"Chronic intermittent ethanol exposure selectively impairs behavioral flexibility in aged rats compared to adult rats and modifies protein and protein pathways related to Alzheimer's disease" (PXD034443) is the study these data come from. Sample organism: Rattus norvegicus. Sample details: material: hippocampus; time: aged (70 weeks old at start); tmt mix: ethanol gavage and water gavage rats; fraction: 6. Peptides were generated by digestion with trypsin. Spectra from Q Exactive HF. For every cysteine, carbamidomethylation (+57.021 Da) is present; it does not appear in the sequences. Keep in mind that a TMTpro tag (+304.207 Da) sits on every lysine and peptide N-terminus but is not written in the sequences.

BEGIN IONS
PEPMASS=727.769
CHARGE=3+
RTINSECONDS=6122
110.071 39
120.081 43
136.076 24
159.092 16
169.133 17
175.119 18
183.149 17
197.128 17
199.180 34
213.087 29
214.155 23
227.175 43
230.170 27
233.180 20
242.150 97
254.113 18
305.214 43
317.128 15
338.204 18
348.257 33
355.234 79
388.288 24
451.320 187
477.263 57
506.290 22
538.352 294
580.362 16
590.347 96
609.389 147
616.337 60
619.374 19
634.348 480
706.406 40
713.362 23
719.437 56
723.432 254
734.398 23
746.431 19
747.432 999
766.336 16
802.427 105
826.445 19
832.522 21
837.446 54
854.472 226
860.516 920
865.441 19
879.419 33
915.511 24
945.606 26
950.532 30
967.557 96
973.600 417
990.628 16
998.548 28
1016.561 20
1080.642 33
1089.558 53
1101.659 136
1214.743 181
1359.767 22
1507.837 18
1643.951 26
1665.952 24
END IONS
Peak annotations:
  199.18 internal-IL-28
  214.16 internal-QI-28
  227.18 internal-IL
  242.15 internal-QI
  305.21 whole tag
  317.13 internal-MNA
  355.23 internal-QIL
  451.32 y1
  506.29 b3
  538.35 y2
  609.39 y3
  616.34 b4-18
  634.35 b4
  706.41 y4-17
  719.44 a5
  723.43 y4
  747.43 b5
  832.52 a6
  837.45 y5-17
  854.47 y5
  860.52 b6
  945.61 a7
  950.53 y6-17
  967.56 y6
  973.60 b7
  1080.64 y7
  1101.66 b8
  1214.74 b9
  1643.95 b13
Top candidate: GGSQILLQLLMNASK 99%
Monoisotopic mass: 2180.2848 Da | Matched intensity: 83% | Bond coverage: 12 of 14 | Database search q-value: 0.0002 | Source protein: Cytosolic carboxypeptidase 1 (Agtpbp1, A6KAI4) | Residues: 109-123 | Species: Rattus norvegicus | Measured neutral mass: 2180.285 Da | Order not shown by the fragments: G1-S3